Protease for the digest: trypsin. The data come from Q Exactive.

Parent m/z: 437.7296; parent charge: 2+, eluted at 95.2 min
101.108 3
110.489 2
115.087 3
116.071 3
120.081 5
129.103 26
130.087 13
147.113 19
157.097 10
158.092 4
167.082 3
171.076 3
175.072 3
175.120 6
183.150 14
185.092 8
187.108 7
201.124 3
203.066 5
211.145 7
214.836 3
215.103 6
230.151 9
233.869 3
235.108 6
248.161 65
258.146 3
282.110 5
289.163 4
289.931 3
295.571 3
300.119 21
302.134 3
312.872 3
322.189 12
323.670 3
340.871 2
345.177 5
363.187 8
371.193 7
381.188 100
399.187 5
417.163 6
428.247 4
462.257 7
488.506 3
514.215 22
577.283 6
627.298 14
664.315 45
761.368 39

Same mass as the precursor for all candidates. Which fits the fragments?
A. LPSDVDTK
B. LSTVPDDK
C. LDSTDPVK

A, which is LPSDVDTK. Matched b and y ions by option: 10 for A, 4 for B and 4 for C.

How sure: 99%
Peak annotations: 381.188 -> y7 2+, 248.161 -> y2, 664.315 -> y6, 761.368 -> y7, 129.103 -> y1-H2O, 514.215 -> internal PSDVD, 300.119 -> internal PSD, 147.113 -> y1, 183.150 -> a2, 627.298 -> b6, 130.087 -> y1-NH3, 157.097 -> internal PS-CO, 230.151 -> y2-H2O, 185.092 -> internal PS, 363.187 -> y3, 462.257 -> y4, 211.145 -> b2, 187.108 -> internal DV-CO, 215.103 -> internal DV, 577.283 -> y5, 417.163 -> internal SDVD, 282.110 -> internal PSD-H2O, 345.177 -> y3-H2O, 203.066 -> internal SD, 399.187 -> internal PSDV, 101.108 -> immonium K, 175.072 -> internal SD-CO, 302.134 -> internal SDV, 167.082 -> internal PS-H2O